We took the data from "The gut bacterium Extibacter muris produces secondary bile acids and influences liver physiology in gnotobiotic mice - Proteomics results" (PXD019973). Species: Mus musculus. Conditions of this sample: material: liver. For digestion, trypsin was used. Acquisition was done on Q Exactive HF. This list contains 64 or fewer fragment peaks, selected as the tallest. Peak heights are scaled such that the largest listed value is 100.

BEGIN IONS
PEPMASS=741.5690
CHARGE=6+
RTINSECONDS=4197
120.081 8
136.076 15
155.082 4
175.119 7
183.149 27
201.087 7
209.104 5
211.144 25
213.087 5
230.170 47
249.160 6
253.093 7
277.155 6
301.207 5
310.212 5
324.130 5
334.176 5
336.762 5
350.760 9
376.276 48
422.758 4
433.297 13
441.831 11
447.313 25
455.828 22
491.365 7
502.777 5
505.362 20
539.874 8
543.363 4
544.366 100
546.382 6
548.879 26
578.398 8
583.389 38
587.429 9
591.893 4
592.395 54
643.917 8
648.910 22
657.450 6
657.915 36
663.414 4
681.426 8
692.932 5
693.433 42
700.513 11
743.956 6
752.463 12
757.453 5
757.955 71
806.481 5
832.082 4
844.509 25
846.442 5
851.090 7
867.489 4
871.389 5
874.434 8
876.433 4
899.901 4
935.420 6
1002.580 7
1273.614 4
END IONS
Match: (tmt)-K(tmt)IPIVSSMAEPLVAGPDEK(tmt)GETSAESEHDAHPAK(tmt), 99%
Mods: a TMT 6/10/11-plex tag on the N-terminus, a TMT 6/10/11-plex tag on K1, a TMT 6/10/11-plex tag on K19 and a TMT 6/10/11-plex tag on K34 | Chemical formula: C183[13C]16H323N45[15N]4O62S | Mass error: -1.4 ppm | Share of listed intensity explained: 77% | From protein: Na(+)/H(+) exchange regulatory cofactor NHE-RF3 (Pdzk1, Q9JIL4) | Protein positions: 467-500 | Observed mass: 4443.370 Da
Assigned peaks: y1 376.276 | y2 447.313 | y3 544.366 | y4 681.426 | y5 752.463 | y6 867.489 | y7++ 502.777 | y21+++ 874.434 | b1 587.429 | b2 700.513 | b2++ 350.760 | b4++ 455.828 | b5++ 505.362 | b6++ 548.879 | b7++ 592.395 | b8++ 657.915 | b9++ 693.433 | b10++ 757.955 | b11++ 806.481 | y4-H2O 663.414 | b6-H2O++ 539.874 | b7-H2O++ 583.389 | b8-H2O++ 648.910 | internal-GP 155.082 | internal-IP-CO 183.149 | internal-AE 201.087 | internal-AH 209.104 | internal-IP 211.144 | internal-PD 213.087 | internal-HD 253.093 | internal-PIV 310.212 | internal-HDA 324.130 | whole tag 230.170